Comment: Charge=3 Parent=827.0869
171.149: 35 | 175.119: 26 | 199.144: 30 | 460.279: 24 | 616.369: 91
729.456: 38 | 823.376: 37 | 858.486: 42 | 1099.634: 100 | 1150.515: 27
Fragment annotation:
| m/z | ion |
|---|---|
| 171.149 | a2 |
| 199.144 | b2 |
| 460.279 | y4 |
| 616.369 | y6 |
| 729.456 | y7 |
| 823.376 | b8 |
| 858.486 | y8 |
| 1099.634 | y11 |
| 1150.515 | b11 |
Likeliest peptide: VVM[Oxidation]TGAM[Oxidation]TPTEVMGALELGVDVVK
Confidence: leaning, 75%
Next best: VVMTGAM[Oxidation]TPTEVM[Oxidation]GALELGVDVVK (doubtful, 10%); VVM[Oxidation]TGAMTPTEVM[Oxidation]GALELGVDVVK (doubtful, 5%)
Too few site-determining ions to place the modification firmly.
Observed mass: 2478.239 Da

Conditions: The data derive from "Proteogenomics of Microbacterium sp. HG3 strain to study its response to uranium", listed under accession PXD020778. The sample under study is from Microbacterium sp. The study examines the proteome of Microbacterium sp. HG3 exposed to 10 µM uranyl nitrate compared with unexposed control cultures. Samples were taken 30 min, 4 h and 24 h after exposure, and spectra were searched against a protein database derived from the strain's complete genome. Digestion of the proteins employed trypsin. Which instrument? Q Exactive HF.